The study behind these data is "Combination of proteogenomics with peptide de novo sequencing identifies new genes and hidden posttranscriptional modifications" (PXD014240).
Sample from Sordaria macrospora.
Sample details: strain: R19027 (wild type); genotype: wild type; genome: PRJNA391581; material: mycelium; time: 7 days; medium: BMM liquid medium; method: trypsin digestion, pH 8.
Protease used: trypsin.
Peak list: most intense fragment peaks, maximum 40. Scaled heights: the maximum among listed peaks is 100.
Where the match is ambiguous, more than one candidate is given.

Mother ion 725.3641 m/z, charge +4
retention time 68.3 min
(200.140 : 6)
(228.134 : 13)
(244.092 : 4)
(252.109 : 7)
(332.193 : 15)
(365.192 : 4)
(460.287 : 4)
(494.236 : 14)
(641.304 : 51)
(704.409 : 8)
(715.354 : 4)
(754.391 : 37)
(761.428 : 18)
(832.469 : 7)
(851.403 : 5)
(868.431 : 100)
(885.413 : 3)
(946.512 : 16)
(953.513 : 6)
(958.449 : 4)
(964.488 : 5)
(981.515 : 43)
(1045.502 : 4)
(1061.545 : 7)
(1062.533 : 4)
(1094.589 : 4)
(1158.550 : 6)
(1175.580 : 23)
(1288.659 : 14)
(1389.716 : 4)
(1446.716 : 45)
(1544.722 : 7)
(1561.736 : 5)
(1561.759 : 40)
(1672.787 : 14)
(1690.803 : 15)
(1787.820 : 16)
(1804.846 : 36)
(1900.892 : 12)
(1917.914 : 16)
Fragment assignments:
m/z 332.193: y3 +GQK
m/z 460.287: y4 +K
m/z 704.409: y6 +PF
m/z 761.428: y7 +G
m/z 832.469: y8 +A
m/z 946.512: y9 +N
m/z 1061.545: y10 +D
m/z 1175.580: y11 +N
m/z 1288.659: y12 +L
m/z 1389.716: y13 +T
m/z 1561.759: y15 +N[Deamidated]G
m/z 1690.803: y16 +E
m/z 1804.846: y17 +N
m/z 1917.914: y18 +L
m/z 252.109: b2 +HN
m/z 365.192: b3 +L
m/z 494.236: b4 +E
m/z 641.304: b5 +F
m/z 754.391: b6 +I
m/z 868.431: b7 +N
m/z 981.515: b8 +I
m/z 1094.589: b9 +L
m/z 1158.550: y11-NH3
m/z 715.354: y14-NH3^2
m/z 1544.722: y15-NH3
m/z 1672.787: y16-H2O
m/z 1787.820: y17-NH3
m/z 1900.892: y18-NH3
m/z 851.403: b7-NH3
m/z 964.488: b8-NH3
m/z 200.140: internal NL-CO
m/z 228.134: internal NL
m/z 244.092: internal NE
Best match: HNLEFINILNEN[Deamidated]GTLNDNAGPFKGQK (prob. 95%)
Mods: deamidation on N12
Organism: Sordaria macrospora
Observed mass: 2897.427 Da
Order not shown by the fragments: H1-N2, N12-G13, P21-F22, G24-K26